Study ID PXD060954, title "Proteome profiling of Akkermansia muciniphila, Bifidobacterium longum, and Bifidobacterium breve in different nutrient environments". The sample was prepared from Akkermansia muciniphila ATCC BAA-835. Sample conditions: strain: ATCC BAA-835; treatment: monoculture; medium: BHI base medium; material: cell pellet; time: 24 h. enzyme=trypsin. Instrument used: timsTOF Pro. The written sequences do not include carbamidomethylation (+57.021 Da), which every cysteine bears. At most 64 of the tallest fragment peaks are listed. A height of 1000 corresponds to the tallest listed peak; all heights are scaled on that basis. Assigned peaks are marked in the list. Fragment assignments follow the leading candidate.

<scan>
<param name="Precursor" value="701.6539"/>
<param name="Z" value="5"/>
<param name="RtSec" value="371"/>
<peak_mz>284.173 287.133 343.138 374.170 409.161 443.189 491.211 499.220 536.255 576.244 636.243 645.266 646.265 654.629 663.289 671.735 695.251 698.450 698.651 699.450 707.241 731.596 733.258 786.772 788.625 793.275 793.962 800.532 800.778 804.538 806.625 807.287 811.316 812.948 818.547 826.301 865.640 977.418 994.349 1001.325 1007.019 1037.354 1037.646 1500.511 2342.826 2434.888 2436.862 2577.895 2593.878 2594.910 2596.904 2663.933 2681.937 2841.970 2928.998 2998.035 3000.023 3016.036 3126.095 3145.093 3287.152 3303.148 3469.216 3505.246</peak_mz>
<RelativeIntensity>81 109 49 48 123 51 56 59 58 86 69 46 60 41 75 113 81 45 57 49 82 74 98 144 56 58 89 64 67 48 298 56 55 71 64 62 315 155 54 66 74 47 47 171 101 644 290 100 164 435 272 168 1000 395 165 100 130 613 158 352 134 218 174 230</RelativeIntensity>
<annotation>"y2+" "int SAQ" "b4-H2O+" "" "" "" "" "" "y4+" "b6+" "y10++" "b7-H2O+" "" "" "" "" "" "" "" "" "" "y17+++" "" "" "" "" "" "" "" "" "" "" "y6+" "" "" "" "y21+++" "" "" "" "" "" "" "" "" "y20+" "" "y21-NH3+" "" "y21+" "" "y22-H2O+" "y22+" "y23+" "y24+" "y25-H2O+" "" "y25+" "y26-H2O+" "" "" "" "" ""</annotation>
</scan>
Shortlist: {"AMSAQSSCSCGGQCDKENCDCDGKCDHDHK": "90%"}
Chemical formula: C128H202N46O56S7; Monoisotopic mass: 3503.2418 Da; Error: -2.5 ppm; Intensity explained: 50%; Bond coverage: 11 of 29; From protein: YlbF family regulator (Amuc_1588, B2ULM1); Position in protein: 131-160; Organism: Akkermansia muciniphila; Order not shown by the fragments: A1-Q5, G11-Q13, C14-D20, C21-K24, C25-D26, H27-D28, H29-K30